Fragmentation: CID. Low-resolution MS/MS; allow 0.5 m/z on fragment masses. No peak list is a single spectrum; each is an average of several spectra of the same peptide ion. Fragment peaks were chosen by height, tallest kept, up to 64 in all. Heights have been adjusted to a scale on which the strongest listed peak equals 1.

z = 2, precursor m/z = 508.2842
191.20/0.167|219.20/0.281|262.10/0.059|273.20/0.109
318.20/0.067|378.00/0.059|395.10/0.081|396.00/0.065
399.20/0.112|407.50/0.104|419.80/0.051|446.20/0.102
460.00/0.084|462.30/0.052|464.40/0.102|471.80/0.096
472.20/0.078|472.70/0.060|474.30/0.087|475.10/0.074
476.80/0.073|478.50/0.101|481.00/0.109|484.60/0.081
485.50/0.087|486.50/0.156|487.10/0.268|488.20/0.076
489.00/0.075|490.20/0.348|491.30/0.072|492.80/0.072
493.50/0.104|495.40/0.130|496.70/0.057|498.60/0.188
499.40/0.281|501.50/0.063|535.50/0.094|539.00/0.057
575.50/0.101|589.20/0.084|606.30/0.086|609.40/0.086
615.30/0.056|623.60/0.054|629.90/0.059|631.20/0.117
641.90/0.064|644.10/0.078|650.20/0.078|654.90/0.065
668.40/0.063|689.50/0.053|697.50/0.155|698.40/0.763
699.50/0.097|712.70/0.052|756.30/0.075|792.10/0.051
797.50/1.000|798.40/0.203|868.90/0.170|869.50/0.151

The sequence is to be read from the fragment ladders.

The precursor at m/z 508.2842 with charge 2+ has a neutral mass of 1014.554 Da.

Reading the y ions from the C-terminus, with water plus a proton (19.018) as the start:
y(n) 535.50: +516.48 = an open gap
y(n) 698.40: +162.90 = Y
y(n) 797.50: +99.10 = V
Last y ion to whole peptide (MH+): 218.06 = a gap that may be A + F, or A + M(+15.99), or C + D, or M + S (this step gives no order)

b series, reading in from the N-terminus, initial value a proton (1.007):
b2 219.20: +218.19 = a gap that may be A + F, or A + M(+15.99), or C + D, or M + S (this step gives no order)
b3 318.20: +99.00 = V
b5 609.40: +291.20 = a gap that may be K/Q + Y (this step gives no order)
b6 756.30: +146.90 = F
b7 869.50: +113.20 = L/I
Delta (MH+ - H2O - last b): 128.05 = K/Q

b 609.40 plus y 535.50 differs from the neutral mass plus two protons by 128.33 = K/Q

These steps get as far as (218.19 Da)VY(K/Q)FL(K/Q), leaving the gaps open. I and L are not distinguished.

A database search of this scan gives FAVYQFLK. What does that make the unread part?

FA weighs 218.106, for the gap of 218.19.
The whole peptide comes to 1014.554 Da, against 1014.554 measured.

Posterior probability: 0.99
Ions assigned:
a2+: 191.20
b2+: 219.20
b3+: 318.20
prec-H2O++: 499.40
y4+: 535.50
b5+: 609.40
y5+: 698.40
y5+ 13C: 699.50
b6+: 756.30
y6+: 797.50
y6+ 13C: 798.40
b7+: 869.50